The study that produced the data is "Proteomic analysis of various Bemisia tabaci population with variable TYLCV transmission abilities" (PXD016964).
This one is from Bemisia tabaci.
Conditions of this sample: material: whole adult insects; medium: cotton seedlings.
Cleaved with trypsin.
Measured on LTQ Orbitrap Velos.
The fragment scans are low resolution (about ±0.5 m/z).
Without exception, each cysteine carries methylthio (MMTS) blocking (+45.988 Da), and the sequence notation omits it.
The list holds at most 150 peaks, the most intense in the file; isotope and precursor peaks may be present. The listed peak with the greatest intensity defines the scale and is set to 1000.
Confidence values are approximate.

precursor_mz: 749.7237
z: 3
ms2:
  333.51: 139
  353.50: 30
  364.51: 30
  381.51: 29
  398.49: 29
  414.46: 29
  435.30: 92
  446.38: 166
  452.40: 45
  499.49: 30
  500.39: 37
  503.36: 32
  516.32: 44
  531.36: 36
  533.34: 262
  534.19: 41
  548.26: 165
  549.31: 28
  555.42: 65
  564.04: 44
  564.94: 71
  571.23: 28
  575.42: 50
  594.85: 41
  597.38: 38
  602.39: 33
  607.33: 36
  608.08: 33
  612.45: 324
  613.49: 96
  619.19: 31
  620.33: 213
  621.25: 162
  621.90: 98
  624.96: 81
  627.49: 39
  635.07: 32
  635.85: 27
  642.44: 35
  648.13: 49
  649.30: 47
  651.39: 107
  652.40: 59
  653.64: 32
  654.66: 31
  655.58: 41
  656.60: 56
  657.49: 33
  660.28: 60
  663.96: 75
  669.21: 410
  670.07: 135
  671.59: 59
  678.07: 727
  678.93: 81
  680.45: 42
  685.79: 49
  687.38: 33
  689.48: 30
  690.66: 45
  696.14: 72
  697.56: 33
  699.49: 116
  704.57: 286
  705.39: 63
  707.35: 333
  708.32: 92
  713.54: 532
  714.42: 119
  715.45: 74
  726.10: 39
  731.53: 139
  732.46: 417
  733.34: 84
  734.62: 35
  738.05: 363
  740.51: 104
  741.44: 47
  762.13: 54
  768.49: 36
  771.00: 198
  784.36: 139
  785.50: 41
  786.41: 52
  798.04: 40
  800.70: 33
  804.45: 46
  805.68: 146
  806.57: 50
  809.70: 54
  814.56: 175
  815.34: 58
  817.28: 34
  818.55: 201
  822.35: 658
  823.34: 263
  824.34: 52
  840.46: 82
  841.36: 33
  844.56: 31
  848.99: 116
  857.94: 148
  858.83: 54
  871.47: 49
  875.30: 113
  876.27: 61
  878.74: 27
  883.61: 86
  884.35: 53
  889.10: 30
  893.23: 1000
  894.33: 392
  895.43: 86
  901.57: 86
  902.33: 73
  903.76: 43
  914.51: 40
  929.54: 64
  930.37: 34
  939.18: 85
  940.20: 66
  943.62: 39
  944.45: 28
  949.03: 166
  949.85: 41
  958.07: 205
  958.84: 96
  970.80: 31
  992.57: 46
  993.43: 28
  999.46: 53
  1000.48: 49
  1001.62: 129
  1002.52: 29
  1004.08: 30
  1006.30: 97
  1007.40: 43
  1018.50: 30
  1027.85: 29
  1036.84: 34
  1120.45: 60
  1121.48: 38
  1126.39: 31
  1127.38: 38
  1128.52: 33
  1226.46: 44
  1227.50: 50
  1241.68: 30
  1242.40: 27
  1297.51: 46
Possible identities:
1) KIEAGLTASQQNLADSSSISAR (99%)
Calculated monoisotopic mass: 2246.1503 Da
Bonds covered: 14 of 21
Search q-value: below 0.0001
Source protein: SH3 domain-containing protein (BEMITA_LOCUS3371, A0A9P0CBB6)
Taxon: Bemisia tabaci
Precursor neutral mass: 2246.149 Da
Ion assignments:
| m/z | ion |
|---|---|
| 446.38 | y4 |
| 533.34 | y5 +S |
| 620.33 | y6 +S |
| 707.35 | y7 +S |
| 822.35 | y8 +D |
| 893.23 | y9 +A |
| 1006.30 | y10 +L |
| 624.96 | y12++ +QN |
| 732.46 | y14++ +SQ |
| 818.55 | y16++ +TA |
| 939.18 | y19++ +AGL |
| 612.45 | b6 |
| 784.36 | b8 +TA |
| 871.47 | b9 +S |
| 999.46 | b10 +Q |
| 1241.68 | b12 +QN |
| 678.07 | b13++ +L |
| 771.00 | b15++ +AD |
| 814.56 | b16++ +S |
| 857.94 | b17++ +S |
| 901.57 | b18++ +S |
| 958.07 | b19++ +I |
| 1001.62 | b20++ +S |
| 704.57 | b14-H2O++ |
| 848.99 | b17-H2O++ |
| 949.03 | b19-H2O++ |
| 713.54 | b14++ or b7 |
| 875.30 | y17++ or y9-H2O |
| 534.19 | y5 M+1 |
| 613.49 | b6 M+1 |
| 708.32 | y7 M+1 |
| 785.50 | b8 M+1 |
| 823.34 | y8 M+1 |
| 894.33 | y9 M+1 |
| 1007.40 | y10 M+1 |